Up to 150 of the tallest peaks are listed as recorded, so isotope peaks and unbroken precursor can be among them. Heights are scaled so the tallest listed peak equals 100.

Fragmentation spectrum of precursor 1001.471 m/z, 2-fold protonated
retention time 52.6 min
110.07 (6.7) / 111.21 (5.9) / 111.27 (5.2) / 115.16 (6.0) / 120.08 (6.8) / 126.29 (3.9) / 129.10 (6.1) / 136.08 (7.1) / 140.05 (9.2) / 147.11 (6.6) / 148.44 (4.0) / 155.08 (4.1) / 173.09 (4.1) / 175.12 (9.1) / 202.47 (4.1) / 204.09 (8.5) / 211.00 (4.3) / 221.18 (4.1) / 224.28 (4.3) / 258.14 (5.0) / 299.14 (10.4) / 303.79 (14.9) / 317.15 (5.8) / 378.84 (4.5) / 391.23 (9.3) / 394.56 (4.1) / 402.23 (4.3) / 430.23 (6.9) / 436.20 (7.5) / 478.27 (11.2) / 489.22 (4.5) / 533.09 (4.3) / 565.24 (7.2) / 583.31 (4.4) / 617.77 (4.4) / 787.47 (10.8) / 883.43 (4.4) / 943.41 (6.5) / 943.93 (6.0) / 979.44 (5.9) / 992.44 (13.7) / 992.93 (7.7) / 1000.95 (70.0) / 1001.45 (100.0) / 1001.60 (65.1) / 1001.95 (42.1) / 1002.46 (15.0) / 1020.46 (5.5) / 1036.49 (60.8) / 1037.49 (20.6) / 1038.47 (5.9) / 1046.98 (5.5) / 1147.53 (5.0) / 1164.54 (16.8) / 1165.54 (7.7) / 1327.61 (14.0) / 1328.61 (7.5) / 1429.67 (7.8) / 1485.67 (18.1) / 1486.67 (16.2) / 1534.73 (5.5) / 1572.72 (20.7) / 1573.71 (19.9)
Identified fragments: y1+ = 175.12, y3+ = 436.20, y4+ = 565.24, y8+ = 1036.49, y9+ = 1164.54, y10+ = 1327.61, y12+ = 1485.67, y13+ = 1572.72, b2+ = 173.09, b4+ = 317.15, b5+ = 430.23, y9-NH3+ = 1147.53, b2-H2O+ = 155.08, b4-H2O+ = 299.14, a5+ = 402.23, internal SGI = 258.14, F immonium = 120.08, Y immonium = 136.08, y8+ iso1 = 1037.49, y9+ iso1 = 1165.54, y10+ iso1 = 1328.61, y12+ iso1 = 1486.67
Possible identities:
- TASGISGTYQPFNLETC(cam)R (high)
Chemical formula: C85H132N24O30S
Calculated monoisotopic mass: 2000.9262 Da
Share of listed intensity explained: 33%
Cleavages seen: 10 of 17
Protein: Sorcin-like isoform X1 (LOC116305206, A0A6P8IVC6)
Cleavage: one end was not made by the enzyme
Order not fixed by the main ion series: T1-A2, S3-G4, G7-T8, P11-L14, T16-C17

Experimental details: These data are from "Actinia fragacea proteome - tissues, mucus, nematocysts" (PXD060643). The origin of the sample is Actinia fragacea. Experimental condition: extract: SDT buffer protein extract, trypsin digest. Proteolytic enzyme: trypsin. Fragmentation: HCD; instrument: Q Exactive HF.